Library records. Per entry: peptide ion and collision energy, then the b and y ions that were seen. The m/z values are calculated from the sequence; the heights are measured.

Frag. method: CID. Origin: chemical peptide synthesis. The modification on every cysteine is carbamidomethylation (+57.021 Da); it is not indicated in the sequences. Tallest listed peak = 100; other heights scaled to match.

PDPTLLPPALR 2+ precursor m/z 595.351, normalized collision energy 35
175.119 / 1 = y(1)
213.087 / 4 = b(2)
277.176 / 1 = y(5)++
288.203 / 1 = y(2)
310.140 / 1 = b(3)
333.719 / 1 = y(6)++
359.240 / 1 = y(3)
390.261 / 1 = y(7)++
411.187 / 3 = b(4)
440.784 / 1 = y(8)++
456.293 / 1 = y(4)
489.311 / 93 = y(9)++
524.271 / 19 = b(5)
546.824 / 1 = y(10)++
553.346 / 100 = y(5)
637.356 / 63 = b(6)
666.430 / 34 = y(6)
734.408 / 1 = b(7)
779.514 / 9 = y(7)
831.461 / 1 = b(8)
880.561 / 3 = y(8)
902.498 / 1 = b(9)
977.614 / 17 = y(9)
1015.582 / 1 = b(10)
1092.641 / 1 = y(10)

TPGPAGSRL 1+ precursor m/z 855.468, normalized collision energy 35
288.203 / 1 = y(2)
375.235 / 1 = y(3)
424.219 / 2 = b(5)
432.257 / 5 = y(4)
481.241 / 3 = b(6)
503.294 / 1 = y(5)
600.346 / 14 = y(6)
657.368 / 100 = y(7)
724.374 / 42 = b(8)
754.421 / 15 = y(8)

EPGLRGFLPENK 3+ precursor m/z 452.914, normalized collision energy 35
131.081 / 1 = y(2)++
147.113 / 1 = y(1)
227.103 / 1 = b(2)
244.129 / 35 = y(4)++
261.156 / 2 = y(2)
277.158 / 1 = b(5)++
284.124 / 1 = b(3)
300.671 / 9 = y(5)++
305.669 / 1 = b(6)++
374.205 / 1 = y(6)++
379.203 / 1 = b(7)++
390.198 / 1 = y(3)
402.716 / 2 = y(7)++
435.745 / 2 = b(8)++
480.767 / 5 = y(8)++
484.272 / 1 = b(9)++
487.251 / 100 = y(4)
537.309 / 1 = y(9)++
548.793 / 2 = b(10)++
565.819 / 7 = y(10)++
600.335 / 18 = y(5)
610.331 / 1 = b(6)
614.346 / 6 = y(11)++
747.404 / 1 = y(6)
757.399 / 1 = b(7)
804.425 / 1 = y(7)

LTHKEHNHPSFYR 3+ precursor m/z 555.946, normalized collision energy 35
169.595 / 1 = y(2)++
175.119 / 3 = y(1)
215.139 / 4 = b(2)
240.650 / 1 = b(4)++
305.171 / 1 = b(5)++
335.171 / 41 = y(5)++
338.182 / 1 = y(2)
352.198 / 8 = b(3)
403.701 / 8 = y(6)++
430.722 / 6 = b(7)++
460.722 / 8 = y(7)++
480.293 / 8 = b(4)
499.252 / 62 = b(8)++
529.252 / 35 = y(8)++
547.778 / 6 = b(9)++
572.283 / 12 = y(4)
591.294 / 6 = b(10)++
593.773 / 21 = y(9)++
609.336 / 8 = b(5)
657.821 / 58 = y(10)++
664.828 / 1 = b(11)++
669.336 / 100 = y(5)
726.350 / 50 = y(11)++
746.360 / 11 = b(12)++
746.394 / 11 = b(6)
776.874 / 4 = y(12)++
806.394 / 7 = y(6)
860.437 / 4 = b(7)
920.437 / 2 = y(7)
997.496 / 8 = b(8)
1057.496 / 1 = y(8)
1186.539 / 1 = y(9)
1314.634 / 1 = y(10)